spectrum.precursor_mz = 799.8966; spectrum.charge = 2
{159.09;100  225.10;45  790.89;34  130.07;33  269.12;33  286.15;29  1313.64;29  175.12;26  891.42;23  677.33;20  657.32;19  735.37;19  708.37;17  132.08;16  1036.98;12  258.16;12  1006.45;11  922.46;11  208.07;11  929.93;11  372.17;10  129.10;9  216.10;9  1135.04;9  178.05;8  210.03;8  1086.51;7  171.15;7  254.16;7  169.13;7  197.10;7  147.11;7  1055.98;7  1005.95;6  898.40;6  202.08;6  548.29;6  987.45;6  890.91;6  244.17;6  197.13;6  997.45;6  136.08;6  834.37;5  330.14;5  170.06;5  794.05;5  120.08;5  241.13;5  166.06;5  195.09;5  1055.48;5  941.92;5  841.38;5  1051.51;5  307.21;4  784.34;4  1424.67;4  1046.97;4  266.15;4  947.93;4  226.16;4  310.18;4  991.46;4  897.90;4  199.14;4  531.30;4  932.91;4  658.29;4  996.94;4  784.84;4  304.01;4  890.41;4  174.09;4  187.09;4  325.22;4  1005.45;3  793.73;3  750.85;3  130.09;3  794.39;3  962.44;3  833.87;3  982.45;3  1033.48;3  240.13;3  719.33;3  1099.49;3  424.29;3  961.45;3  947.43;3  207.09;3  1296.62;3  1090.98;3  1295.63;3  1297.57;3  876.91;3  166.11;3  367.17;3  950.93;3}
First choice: ERPPLDVDEMLER
Posterior probability: 0.99
Elemental formula: C67H111N19O24S; Calculated mass: 1597.7770 Da; Error: +1.0 ppm; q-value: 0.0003; Protein's organism: Homo sapiens; Precursor neutral mass: 1597.779 Da; Stretches of unproven order: P3-L5, V7-D8, M10-L11
Annotated peaks: y1+ 175.12, b2-NH3+ 269.12, b2+ 286.15, y4+ 548.29, y11++ 657.32, y5+ 677.33, b6+ 708.37, y12++ 735.37, prec-H2O++ 790.89, y7+ 891.42, b8+ 922.46, y8+ 1006.45, b9+ 1051.51, b11+ 1295.63, y11-NH3+ 1296.62, y11+ 1313.64, b12+ 1424.67

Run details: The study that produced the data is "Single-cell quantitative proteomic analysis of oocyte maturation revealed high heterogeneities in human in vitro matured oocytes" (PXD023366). Source species: Homo sapiens. Sample conditions: material: oocyte (single cell); time: metaphase II; treatment: in vivo maturation. Protein digestion was performed with trypsin. For these measurements the instrument was Q Exactive HF and fragmentation was done by HCD.